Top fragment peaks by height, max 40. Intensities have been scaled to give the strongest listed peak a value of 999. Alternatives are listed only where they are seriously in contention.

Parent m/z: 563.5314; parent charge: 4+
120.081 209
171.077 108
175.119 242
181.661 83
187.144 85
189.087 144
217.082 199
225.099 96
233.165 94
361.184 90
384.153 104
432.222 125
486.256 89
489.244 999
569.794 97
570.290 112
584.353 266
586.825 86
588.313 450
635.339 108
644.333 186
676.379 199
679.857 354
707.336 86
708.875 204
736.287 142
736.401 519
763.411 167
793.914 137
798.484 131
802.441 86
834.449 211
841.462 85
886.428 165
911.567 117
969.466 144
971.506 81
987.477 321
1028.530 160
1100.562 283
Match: SHPGGGDQVFIQGHASPGIYAR, highly likely, 90%
Mods: none
Calculated monoisotopic mass: 2250.0930 Da
Error: +1.5 ppm
Taxon: Mycobacterium tuberculosis
Measured neutral mass: 2250.096 Da
Residues the ladder does not order: S1-H2, P3-V9, I11-Q12, P17-A21
Ion assignments: 120.081 -> Imm-F | 175.119 -> y1 | 225.099 -> b2 | 384.153 -> int PGGGD | 486.256 -> y9^2 | 569.794 -> y11-H2O^2 | 570.290 -> y11-H2O^2 isotope | 635.339 -> y12^2 | 676.379 -> y6 | 708.875 -> y13^2 | 763.411 -> y7 | 834.449 -> y8 | 971.506 -> y9 | 1028.530 -> y10
Likely co-fragmented peptide: TDLADRVDTLVGAGER, charge 3, m/z 563.29; its peaks: 217.082 -> b2 | 361.184 -> y3 | 432.222 -> y4 | 489.244 -> y5 | 588.313 -> y6 | 802.441 -> y8 | 886.428 -> b8 | 987.477 -> b9 | 1100.562 -> b10

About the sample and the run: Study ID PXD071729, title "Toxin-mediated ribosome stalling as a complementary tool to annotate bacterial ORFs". Sample source (organism): Mycobacterium tuberculosis H37Rv. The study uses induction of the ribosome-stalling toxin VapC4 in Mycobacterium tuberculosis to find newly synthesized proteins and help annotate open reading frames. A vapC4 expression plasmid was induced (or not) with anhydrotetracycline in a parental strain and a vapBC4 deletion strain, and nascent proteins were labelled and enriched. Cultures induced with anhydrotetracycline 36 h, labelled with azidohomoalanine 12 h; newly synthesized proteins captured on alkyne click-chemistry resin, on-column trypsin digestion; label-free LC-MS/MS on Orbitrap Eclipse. Proteolytic enzyme: trypsin. The data come from Orbitrap Eclipse.